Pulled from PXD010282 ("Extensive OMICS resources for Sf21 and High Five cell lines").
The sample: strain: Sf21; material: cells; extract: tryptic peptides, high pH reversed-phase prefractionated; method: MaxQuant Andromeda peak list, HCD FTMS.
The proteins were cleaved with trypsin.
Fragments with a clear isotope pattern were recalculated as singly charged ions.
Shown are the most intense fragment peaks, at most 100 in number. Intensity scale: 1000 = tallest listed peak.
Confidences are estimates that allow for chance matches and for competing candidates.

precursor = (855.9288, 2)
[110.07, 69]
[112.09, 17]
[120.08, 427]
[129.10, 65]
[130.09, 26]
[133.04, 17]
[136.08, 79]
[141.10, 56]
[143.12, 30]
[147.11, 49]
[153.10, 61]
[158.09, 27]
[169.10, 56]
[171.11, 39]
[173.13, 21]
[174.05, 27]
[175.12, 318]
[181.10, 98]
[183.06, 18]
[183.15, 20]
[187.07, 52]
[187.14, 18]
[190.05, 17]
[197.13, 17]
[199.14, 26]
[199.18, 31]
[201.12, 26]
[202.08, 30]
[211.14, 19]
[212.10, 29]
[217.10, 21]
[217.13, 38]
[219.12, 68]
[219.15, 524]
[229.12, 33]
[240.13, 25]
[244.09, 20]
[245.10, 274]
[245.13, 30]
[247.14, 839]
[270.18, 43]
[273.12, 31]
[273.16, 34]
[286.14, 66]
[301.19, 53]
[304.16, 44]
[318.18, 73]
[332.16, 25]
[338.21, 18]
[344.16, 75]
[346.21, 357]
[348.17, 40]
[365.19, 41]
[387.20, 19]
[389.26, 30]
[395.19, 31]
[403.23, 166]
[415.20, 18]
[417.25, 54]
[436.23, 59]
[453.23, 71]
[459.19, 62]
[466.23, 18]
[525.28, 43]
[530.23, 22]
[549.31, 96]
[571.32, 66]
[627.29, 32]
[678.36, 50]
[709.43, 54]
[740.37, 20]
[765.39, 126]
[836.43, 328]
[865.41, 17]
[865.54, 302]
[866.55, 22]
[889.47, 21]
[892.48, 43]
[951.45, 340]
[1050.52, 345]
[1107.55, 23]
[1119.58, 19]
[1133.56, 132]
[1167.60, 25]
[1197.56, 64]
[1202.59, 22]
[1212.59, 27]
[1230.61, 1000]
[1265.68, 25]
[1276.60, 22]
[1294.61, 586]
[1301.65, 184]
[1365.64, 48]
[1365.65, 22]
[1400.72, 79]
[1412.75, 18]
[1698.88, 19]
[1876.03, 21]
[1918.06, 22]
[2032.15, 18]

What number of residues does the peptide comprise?
Length: 15 residues.

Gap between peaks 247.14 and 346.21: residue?
The observed gap, 99.07, agrees with the residue mass of valine (V), 99.07.

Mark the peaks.
175.12 = y1 +R | 365.19 = y2 +W[Trp->Kynurenin] | 436.23 = y3 +A | 549.31 = y4 +L | 678.36 = y5 +E | 765.39 = y6 +S | 836.43 = y7 +A | 951.45 = y8 +D | 1050.52 = y9 +V | 1197.56 = y10 +M[Oxidation] | 1294.61 = y11 +P | 1365.65 = y12 +A | 247.14 = b2 +FV | 346.21 = b3 +V | 417.25 = b4 +A | 158.09 = y1-NH3 | 348.17 = y2-NH3 | 1133.56 = y10-CH4SO | 1230.61 = y11-CH4SO | 1276.60 = y11-H2O | 1301.65 = y12-CH4SO | 1400.72 = y13-CH4SO | 219.15 = a2 | 389.26 = a4 | 141.10 = int. AP-CO | 143.12 = int. VA-CO | 169.10 = int. AP | 171.11 = int. VA | 187.07 = int. DA | 199.14 = int. VV | 217.10 = int. PM[Oxidation]-CO | 245.10 = int. PM[Oxidation] | 270.18 = int. VVA | 286.14 = int. VDA | 344.16 = int. PM[Oxidation]V | 459.19 = int. PM[Oxidation]VD | 530.23 = int. PM[Oxidation]VDA | 112.09 = imm R-NH3 | 120.08 = imm F

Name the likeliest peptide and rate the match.
FVVAPM[Oxidation]VDASELAW[Trp->Kynurenin]R [0.90]

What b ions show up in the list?
b2, b3 and b4.

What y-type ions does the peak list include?
y1, y2, y3, y4, y5, y6, y7, y8, y9, y10, y11 and y12.

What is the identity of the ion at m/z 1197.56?
The ion y10 accounts for m/z 1197.56: the last 10 residues (MVDASELAWR), charge 1+.

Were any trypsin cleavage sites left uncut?
Count: 0.